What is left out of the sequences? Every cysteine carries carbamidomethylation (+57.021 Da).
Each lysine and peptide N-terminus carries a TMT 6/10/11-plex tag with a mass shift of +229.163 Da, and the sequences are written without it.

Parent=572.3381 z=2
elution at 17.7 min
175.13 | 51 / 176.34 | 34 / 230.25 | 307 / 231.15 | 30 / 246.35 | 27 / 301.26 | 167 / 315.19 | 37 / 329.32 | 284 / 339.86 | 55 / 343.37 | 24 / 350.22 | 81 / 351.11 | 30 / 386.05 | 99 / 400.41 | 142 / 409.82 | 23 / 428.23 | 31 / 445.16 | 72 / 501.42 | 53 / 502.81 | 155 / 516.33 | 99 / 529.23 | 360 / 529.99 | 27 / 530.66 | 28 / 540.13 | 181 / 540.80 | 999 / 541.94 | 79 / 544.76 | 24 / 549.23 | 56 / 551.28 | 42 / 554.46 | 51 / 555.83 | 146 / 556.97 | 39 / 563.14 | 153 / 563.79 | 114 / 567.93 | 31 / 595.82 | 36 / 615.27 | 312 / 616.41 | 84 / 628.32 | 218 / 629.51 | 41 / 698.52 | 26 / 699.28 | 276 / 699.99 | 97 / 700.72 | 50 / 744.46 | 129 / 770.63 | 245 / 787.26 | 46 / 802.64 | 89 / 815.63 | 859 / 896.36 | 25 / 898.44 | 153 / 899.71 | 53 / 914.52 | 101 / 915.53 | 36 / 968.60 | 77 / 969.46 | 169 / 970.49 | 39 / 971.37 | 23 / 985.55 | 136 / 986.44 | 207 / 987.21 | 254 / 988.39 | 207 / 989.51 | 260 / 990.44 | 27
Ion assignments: {"175.13": "y1", "445.16": "y4", "516.33": "y5", "615.27": "y6", "744.46": "y7", "815.63": "y8", "329.32": "b1", "400.41": "b2", "529.23": "b3", "628.32": "b4", "699.28": "b5", "770.63": "b6", "898.44": "b7", "969.46": "b8", "428.23": "y4-NH3", "301.26": "a1", "501.42": "a3", "563.14": "prec-H2O++", "616.41": "y6 M+1", "629.51": "b4 M+1", "970.49": "b8 M+1"}
Ranking:
1. VAEVAAQAR (confidence 99%)
PTMs: only the fixed ones | Calculated mass: 1142.6611 Da | Bonds covered: 8 of 8 | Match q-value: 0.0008 | Measured neutral mass: 1142.662 Da

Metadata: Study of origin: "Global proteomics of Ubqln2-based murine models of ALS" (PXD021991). Organisms in this study: Homo sapiens and Mus musculus. Conditions of this sample: material: hippocampus; tmt channels: Ubqln2 knockout and wild type littermates mixed; method: TMT10-plex SPS-MS3, Orbitrap Fusion; fraction: 1. Digestion of the proteins employed trypsin. Note that fragmentation was by CID. MS2 resolution: low (0.5 m/z tolerance).